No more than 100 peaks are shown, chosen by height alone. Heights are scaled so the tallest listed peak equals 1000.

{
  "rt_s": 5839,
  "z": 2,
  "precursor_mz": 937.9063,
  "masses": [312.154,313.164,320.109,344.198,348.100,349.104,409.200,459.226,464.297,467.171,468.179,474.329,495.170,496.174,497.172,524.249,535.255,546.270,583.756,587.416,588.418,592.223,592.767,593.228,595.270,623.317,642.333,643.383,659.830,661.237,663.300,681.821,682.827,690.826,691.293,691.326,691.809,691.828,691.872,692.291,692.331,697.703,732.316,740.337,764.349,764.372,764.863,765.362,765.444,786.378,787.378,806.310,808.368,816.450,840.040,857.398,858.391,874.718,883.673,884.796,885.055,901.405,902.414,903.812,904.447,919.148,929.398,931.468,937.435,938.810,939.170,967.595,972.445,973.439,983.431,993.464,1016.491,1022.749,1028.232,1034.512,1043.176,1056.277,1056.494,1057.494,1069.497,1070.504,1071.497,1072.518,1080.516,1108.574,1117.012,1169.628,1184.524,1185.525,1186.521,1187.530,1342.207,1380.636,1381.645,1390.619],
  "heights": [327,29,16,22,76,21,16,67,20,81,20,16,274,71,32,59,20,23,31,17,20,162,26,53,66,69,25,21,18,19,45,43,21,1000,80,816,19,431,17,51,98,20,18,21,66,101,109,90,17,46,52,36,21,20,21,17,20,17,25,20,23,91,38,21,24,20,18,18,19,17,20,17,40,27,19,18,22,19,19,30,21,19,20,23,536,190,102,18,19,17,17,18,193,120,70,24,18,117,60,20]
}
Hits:
#1 C(pyrocam)GFFPVDPADYVDAYR	70%
#2 none of these	30%
Measured neutral mass: 1873.798 Da
Fragment matches:
* 524.249 = y4
* 623.317 = y5
* 786.378 = y6
* 901.405 = y7
* 972.445 = y8
* 1069.497 = y9
* 535.255 = y9(2+)
* 1184.524 = y10
* 592.767 = y10(2+)
* 1380.636 = y12
* 690.826 = y12(2+)
* 764.349 = y13(2+)
* 348.100 = b3
* 495.170 = b4
* 592.223 = b5
* 691.293 = b6
* 806.310 = b7
* 583.756 = y10-H2O(2+)
* 681.821 = y12-H2O(2+)
* 857.398 = y15-H2O(2+)
* 320.109 = a3
* 663.300 = a6
* 929.398 = precursor-NH3(2+)
* 312.154 = PVD internal
* 344.198 = FPV internal
* 459.226 = FPVD internal
* 595.270 = PVDPAD internal
* 349.104 = b3+i
* 496.174 = b4+i
* 593.228 = b5+i
* 691.326 = y12(2+)+i
* 691.828 = y12(2+)+2i
* 692.331 = y12(2+)+3i
* 902.414 = y7+i
* 1070.504 = y9+i
* 1185.525 = y10+i
* 1186.521 = y10+2i
* 1187.530 = y10+3i
* 1381.645 = y12+i

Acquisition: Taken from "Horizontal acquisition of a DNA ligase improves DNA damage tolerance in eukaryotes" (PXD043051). Source organism: Adineta vaga. Sample conditions: material: whole animal soluble protein extract. Cleavage enzyme: trypsin. Acquisition instrument: timsTOF Pro.